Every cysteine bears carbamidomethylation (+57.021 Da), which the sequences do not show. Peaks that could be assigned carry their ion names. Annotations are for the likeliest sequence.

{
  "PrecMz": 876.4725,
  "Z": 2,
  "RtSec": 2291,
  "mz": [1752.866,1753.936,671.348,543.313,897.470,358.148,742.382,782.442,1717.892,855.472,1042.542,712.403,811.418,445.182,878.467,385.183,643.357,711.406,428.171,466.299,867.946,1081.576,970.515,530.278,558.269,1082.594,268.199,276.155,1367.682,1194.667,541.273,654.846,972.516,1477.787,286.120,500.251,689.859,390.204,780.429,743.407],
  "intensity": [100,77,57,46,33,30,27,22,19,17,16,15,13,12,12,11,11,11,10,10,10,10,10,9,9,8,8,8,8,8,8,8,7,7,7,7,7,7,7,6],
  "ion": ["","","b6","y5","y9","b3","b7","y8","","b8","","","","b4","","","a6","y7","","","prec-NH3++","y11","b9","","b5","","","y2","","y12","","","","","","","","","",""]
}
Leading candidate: GHYSLLAIDAPAPAVKE
Posterior probability: 0.99
Calculated monoisotopic mass: 1750.9254 Da
Precursor error: +2.9 ppm
Bond coverage: 10 of 16
Source protein: Small ribosomal subunit protein bS6 (rpsF, B8GVN6)
Protein positions: 58-74
Organism: Caulobacter vibrioides
Measured neutral mass: 1750.930 Da
Cleavage: one end was not made by the enzyme

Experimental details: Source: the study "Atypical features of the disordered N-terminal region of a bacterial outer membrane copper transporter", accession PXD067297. Material from Caulobacter vibrioides NA1000 was analysed. The digesting enzyme was trypsin. The mass spectrometer used for acquisition was timsTOF Pro.